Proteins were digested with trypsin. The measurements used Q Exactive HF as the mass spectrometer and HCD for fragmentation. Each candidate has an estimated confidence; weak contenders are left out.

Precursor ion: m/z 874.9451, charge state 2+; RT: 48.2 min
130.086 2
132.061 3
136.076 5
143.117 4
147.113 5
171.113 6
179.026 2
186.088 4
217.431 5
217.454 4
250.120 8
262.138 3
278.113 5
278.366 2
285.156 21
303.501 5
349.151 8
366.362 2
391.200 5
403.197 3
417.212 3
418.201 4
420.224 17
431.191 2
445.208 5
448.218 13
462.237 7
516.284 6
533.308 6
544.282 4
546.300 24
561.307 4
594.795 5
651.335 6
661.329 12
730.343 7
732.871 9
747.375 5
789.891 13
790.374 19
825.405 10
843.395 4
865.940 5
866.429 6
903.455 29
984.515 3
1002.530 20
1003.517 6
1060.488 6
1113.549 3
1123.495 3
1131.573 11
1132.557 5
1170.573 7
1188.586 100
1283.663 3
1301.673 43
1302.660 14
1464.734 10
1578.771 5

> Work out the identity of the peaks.
ion	m/z
y10	1188.586
y11	1301.673
y7	903.455
y4	546.300
b3	285.156
y8	1002.530
y6	790.374
a4	420.224
y13++	789.891
b4	448.218
y5	661.329
y9	1131.573
y14++	825.405
y12	1464.734
y12++	732.871
int(ANY)	349.151
int(NY-CO)	250.120
y10-H2O	1170.573
b7-NH3	730.343
int(ANYL)	462.237
y11++	651.335
precursor-NH3++	866.429
a5	533.308
b2	171.113
imm Y	136.076
y13	1578.771
y10++	594.795
int(NY)	278.113
int(NYL)	391.200
b7	747.375
precursor-H2O++	865.940
y1	147.113
b5-NH3	544.282
b5	561.307
int(AN)	186.088
a2	143.117
y8-H2O	984.515
y11-H2O	1283.663
y9-H2O	1113.549
y2	262.138
b4-NH3	431.191
y1-NH3	130.086

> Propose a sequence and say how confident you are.
VANYLGEVLEDQRDK (prob. 99%)

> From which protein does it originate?
V-type proton ATPase subunit C (Vha44, Q9V7N5), residues 73 to 87.

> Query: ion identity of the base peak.
m/z 1188.586 = y10; the last 10 residues (GEVLEDQRDK), charge 1+.

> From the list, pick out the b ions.
b2, b3, b4, b5 and b7.

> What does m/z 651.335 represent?
Peak m/z 651.335 -> y11++: the last 11 residues (LGEVLEDQRDK), charge 2+.